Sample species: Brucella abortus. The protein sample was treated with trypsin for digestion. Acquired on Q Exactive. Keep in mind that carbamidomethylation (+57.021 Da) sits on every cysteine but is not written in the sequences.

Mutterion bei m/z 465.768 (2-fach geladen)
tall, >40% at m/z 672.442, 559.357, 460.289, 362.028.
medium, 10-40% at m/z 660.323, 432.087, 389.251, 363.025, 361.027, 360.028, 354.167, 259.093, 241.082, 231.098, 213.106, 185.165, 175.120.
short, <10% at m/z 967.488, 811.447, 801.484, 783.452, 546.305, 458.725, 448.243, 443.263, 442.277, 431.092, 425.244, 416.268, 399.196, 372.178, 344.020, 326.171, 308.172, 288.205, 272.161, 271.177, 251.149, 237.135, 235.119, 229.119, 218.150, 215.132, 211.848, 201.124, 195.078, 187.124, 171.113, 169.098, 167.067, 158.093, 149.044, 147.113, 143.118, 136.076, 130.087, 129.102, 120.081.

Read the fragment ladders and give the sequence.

Precursor m/z 465.768 at 2+ works out to 929.521 Da neutral mass.

Start at 19.018 (water plus a proton) and follow the y series from the C-terminus:
y1 175.120: +156.102 = R
y2 288.205: +113.085 = L/I
y3 389.251: +101.046 = T
y4 460.289: +71.038 = A
y5 559.357: +99.068 = V
y6 672.442: +113.085 = L/I
y7 801.484: +129.042 = E
From the last y ion to the whole peptide (MH+): 129.04 = E

b series (read from the N-terminus; start 1.007, a proton):
b2 259.093: +258.086 = a gap consistent with E + E
b3 372.178: +113.085 = L/I

The peptide in the match is EELVATLR, at 929.518 Da by calculation. The masses do not tell L from I, so that choice is not read from the ladders.

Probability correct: 99%
Labelled peaks: 143.12 is internal-VA-CO, 158.09 is y1-NH3, 171.11 is internal-VA, 175.12 is y1, 231.10 is a2, 241.08 is b2-H2O, 259.09 is b2, 271.18 is y2-NH3, 272.16 is internal-VAT, 288.21 is y2, 354.17 is b3-H2O, 372.18 is b3, 389.25 is y3, 442.28 is y4-H2O, 443.26 is y4-NH3, 460.29 is y4, 559.36 is y5, 672.44 is y6, 801.48 is y7